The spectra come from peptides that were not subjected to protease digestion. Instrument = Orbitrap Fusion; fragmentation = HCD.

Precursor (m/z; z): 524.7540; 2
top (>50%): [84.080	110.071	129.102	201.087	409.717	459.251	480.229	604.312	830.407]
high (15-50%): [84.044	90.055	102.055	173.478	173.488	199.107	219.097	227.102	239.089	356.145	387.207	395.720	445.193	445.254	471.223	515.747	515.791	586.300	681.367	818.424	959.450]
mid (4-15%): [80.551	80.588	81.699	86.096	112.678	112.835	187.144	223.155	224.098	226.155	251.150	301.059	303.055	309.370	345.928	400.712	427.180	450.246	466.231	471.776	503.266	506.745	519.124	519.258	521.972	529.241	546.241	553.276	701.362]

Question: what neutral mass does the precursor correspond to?
The calculation (m/z − 1.00728) × 2 returns 1047.493 Da.

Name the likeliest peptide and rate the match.
KLNM(ox)TPEEA
Assignment confidence: 99%

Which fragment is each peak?
84.044 [immonium E-H2O]; 84.080 [immonium K-NH3]; 86.096 [immonium L/I]; 90.055 [y1]; 102.055 [immonium E]; 201.087 [y2-H2O]; 219.097 [y2]; 356.145 [internal PEE]; 427.180 [y4-H2O]; 445.193 [y4]; 471.223 [b8-H2O++]; 480.229 [b8++]; 503.266 [b4]; 515.747 [p-H2O++]; 546.241 [y5]; 586.300 [b5-H2O]; 604.312 [b5]; 701.362 [b6]; 830.407 [b7]; 959.450 [b8]

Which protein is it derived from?
Eukaryotic translation initiation factor 3 subunit E (EIF3E, P60228), residues 359 to 367.

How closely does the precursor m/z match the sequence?
The deviation from the calculated m/z of 524.7526 is +2.7 ppm.

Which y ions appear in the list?
y1, y2, y4 and y5.

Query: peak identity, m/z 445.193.
At m/z 445.193: y4, corresponding to the last 4 residues (PEEA), charge 1+.